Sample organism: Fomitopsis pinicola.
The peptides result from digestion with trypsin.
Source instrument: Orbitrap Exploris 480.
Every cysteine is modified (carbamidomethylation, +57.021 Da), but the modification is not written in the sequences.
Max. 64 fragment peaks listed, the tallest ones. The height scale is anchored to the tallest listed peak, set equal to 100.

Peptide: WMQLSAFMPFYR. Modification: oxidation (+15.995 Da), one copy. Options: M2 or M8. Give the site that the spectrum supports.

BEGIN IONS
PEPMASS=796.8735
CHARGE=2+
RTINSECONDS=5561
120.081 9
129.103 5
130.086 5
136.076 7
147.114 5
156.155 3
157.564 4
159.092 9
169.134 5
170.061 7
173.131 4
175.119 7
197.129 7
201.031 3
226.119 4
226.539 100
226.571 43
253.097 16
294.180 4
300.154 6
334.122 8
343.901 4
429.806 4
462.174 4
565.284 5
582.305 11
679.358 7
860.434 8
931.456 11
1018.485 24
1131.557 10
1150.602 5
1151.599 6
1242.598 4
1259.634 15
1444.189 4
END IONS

A modification at M2 accounts for y7 at 931.456, y8 at 1018.485 and y10 at 1259.634, whereas one at M8 does not. The modification is on M2: WM[Oxidation]QLSAFMPFYR.

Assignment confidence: 99%
What each peak is: 175.12 -> y1 | 582.31 -> y4 | 931.46 -> y7 | 1018.49 -> y8 | 1131.56 -> y9 | 1259.63 -> y10 | 334.12 -> b2 | 462.17 -> b3 | 565.28 -> y4-NH3 | 1242.60 -> y10-NH3 | 120.08 -> imm(F) | 136.08 -> imm(Y) | 159.09 -> imm(W)